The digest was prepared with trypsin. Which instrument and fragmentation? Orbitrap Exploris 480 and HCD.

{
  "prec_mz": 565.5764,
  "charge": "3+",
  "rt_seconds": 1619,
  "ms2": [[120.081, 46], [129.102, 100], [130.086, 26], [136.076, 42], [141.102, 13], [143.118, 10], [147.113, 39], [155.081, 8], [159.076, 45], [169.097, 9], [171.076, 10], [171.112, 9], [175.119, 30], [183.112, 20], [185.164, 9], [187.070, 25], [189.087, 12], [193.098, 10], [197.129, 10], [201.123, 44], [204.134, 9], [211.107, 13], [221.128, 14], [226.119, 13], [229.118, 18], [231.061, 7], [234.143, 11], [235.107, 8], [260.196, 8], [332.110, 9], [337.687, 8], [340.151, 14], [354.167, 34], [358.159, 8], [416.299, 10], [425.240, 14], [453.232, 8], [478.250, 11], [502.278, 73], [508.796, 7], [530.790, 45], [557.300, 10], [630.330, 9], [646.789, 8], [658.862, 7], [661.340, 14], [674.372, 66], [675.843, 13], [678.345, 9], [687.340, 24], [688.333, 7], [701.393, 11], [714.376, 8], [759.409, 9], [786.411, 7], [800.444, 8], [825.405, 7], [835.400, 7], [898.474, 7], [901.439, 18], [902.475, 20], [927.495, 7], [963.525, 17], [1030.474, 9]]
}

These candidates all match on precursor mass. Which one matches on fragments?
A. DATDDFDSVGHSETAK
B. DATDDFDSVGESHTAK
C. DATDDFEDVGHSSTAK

Best fit: C

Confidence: high
Explained peaks: 147.113 y1; 630.330 y6; 687.340 y7; 786.411 y8; 901.439 y9; 1030.474 y10; 646.789 y12++; 187.070 b2; 129.102 y1-H2O; 130.086 y1-NH3; 201.123 y2-NH3; 159.076 a2; 332.110 internal-TDD; 120.081 immonium F